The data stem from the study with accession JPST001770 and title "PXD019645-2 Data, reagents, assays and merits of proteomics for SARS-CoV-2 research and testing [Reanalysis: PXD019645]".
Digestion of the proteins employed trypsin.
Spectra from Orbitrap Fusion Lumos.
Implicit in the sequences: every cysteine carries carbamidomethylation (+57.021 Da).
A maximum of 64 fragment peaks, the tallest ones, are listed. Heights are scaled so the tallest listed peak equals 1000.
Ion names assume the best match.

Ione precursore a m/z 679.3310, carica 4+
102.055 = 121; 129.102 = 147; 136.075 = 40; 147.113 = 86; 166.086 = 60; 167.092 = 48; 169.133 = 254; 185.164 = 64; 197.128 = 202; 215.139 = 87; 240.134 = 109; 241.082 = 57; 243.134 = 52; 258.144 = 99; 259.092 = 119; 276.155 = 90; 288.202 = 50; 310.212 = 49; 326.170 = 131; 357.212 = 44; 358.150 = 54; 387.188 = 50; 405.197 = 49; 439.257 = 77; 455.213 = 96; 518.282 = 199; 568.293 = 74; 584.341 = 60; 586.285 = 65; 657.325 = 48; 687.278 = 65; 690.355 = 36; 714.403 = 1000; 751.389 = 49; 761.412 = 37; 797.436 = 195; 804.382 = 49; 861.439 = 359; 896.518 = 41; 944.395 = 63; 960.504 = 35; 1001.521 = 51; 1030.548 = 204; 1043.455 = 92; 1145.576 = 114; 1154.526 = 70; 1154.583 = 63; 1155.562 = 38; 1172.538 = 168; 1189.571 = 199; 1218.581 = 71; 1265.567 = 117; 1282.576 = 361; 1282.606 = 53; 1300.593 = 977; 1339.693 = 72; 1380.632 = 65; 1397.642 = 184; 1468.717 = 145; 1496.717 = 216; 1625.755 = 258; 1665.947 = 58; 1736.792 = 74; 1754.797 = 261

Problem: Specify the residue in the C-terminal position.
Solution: K, lysine.

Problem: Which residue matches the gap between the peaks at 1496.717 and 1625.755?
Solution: The peaks are 129.038 apart, matching glutamate (E) with residue mass 129.043.

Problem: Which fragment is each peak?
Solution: 147.113 -> y1 +K, 276.155 -> y2 +E, 405.197 -> y3 +E, 518.282 -> y4 +L, 714.403 -> y6 +PV, 861.439 -> y7 +M[Oxidation], 960.504 -> y8 +V, 1218.581 -> y10 +EE, 258.144 -> b2 +EK, 357.212 -> b3 +V, 751.389 -> b6 +WAH, 1172.538 -> b9 +YEE, 1300.593 -> b10 +Q, 1397.642 -> b11 +P, 1496.717 -> b12 +V, 1625.755 -> b13 +E, 1754.797 -> b14 +E, 1155.562 -> b19++, 129.102 -> y1-H2O, 387.188 -> y3-H2O, 797.436 -> y7-CH4SO, 240.134 -> b2-H2O, 1154.526 -> b9-H2O, 1282.576 -> b10-H2O, 1380.632 -> b11-NH3, 804.382 -> b13-H2O++, 1736.792 -> b14-H2O, 102.055 -> a1, 1468.717 -> a12, 169.133 -> internal-PV-CO, 197.128 -> internal-PV, 215.139 -> internal-LE-CO, 241.082 -> internal-EE-H2O, 243.134 -> internal-LE, 259.092 -> internal-EE, 310.212 -> internal-PVL, 326.170 -> internal-PVE, 439.257 -> internal-PVLE, 455.213 -> internal-PVEE, 568.293 -> internal-PVLEE, 136.075 -> immonium Y

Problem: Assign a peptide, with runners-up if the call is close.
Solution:
- EKVWAHYEEQPVEEVM[Oxidation]PVLEEK [almost certain]

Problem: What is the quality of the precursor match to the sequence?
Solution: Theoretical m/z 679.3309; mass error +0.1 ppm.

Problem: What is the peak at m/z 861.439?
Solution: The peak at m/z 861.439 is y7: the last 7 residues (MPVLEEK), charge 1+.

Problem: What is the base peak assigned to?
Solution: Ion y6 is the peak at m/z 714.403: the last 6 residues (PVLEEK), charge 1+.

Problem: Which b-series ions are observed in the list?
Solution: b2, b3, b6, b9, b10, b11, b12, b13, b14 and b19.